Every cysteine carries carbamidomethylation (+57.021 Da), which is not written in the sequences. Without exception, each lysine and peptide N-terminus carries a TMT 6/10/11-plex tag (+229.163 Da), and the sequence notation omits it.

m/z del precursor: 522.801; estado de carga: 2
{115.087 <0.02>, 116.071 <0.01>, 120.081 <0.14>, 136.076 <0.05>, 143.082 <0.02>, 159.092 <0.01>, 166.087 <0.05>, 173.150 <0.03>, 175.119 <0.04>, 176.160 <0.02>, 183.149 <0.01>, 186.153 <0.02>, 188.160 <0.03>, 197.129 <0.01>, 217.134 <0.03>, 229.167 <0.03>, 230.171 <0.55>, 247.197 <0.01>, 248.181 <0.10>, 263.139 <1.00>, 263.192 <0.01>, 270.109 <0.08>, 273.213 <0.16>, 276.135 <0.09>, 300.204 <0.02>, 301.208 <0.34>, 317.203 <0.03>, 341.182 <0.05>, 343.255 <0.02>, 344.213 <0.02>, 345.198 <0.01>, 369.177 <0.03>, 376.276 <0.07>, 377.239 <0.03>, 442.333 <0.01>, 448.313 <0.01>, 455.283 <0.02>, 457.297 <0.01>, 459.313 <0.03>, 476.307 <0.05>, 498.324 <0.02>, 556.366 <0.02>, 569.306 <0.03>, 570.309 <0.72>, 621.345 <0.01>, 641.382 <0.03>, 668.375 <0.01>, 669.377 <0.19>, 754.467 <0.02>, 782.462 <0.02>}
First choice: APGDVIPF (very high)
PTMs: only the fixed ones | Elemental formula: C47[13C]4H78N9[15N]O13 | Theoretical neutral mass: 1043.5854 Da | Matched intensity: 77% | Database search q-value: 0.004 | Precursor neutral mass: 1043.587 Da | Residues the ladder does not order: P2-G3
Peak annotations:
y1: 166.087
y2: 263.139
b1: 301.208
b3: 455.283
b4: 570.309
b5: 669.377
b6: 782.462
a1: 273.213
a5: 641.382
a6: 754.467
int(PGD): 270.109
int(PGDV): 369.177
imm F: 120.081
cleaved tag: 230.171

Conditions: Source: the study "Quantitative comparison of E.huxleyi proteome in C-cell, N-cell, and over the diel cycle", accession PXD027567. Sample source (organism): Emiliania huxleyi. Proteins were subjected to digestion with trypsin. Instrument used: Q Exactive HF. Fragmentation used: HCD.